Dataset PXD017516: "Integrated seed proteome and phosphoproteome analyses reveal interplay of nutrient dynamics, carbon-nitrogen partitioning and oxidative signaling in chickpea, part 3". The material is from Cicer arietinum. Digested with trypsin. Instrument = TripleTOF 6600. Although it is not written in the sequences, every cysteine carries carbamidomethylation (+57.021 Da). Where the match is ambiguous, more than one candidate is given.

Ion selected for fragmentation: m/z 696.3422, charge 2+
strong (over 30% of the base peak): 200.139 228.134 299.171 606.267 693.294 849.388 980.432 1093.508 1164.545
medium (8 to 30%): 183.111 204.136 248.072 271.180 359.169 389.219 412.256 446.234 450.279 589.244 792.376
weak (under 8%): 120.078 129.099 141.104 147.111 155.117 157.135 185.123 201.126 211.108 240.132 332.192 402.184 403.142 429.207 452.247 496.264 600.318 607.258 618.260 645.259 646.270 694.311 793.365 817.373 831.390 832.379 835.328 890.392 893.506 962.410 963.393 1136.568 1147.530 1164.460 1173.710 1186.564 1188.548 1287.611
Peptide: NLALMGVSCGGQGK
Est. probability: 0.99
Other candidates: none in contention
Elemental formula: C56H98N18O19S2 | Calculated monoisotopic mass: 1390.6697 Da | Intensity explained: 83% | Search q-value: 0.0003 | Source protein: E1 ubiquitin-activating enzyme (LOC101512372, A0A1S2XKC4) | Stretches of unproven order: N1-L2
Assigned peaks: y1 = 147.111; a2 = 200.139; y2 = 204.136; b2-NH3 = 211.108; b2 = 228.134; int SC = 248.072; a3 = 271.180; b3 = 299.171; y3 = 332.192; y4 = 389.219; int CGGQ = 403.142; b4 = 412.256; y5-NH3 = 429.207; y5 = 446.234; y6-NH3 = 589.244; b6 = 600.318; y6 = 606.267; y7 = 693.294; y8 = 792.376; y9-H2O = 831.390; y9 = 849.388; y10-H2O = 962.410; y10-NH3 = 963.393; y10 = 980.432; y11 = 1093.508; y12-NH3 = 1147.530; y12 = 1164.545; b12 = 1188.548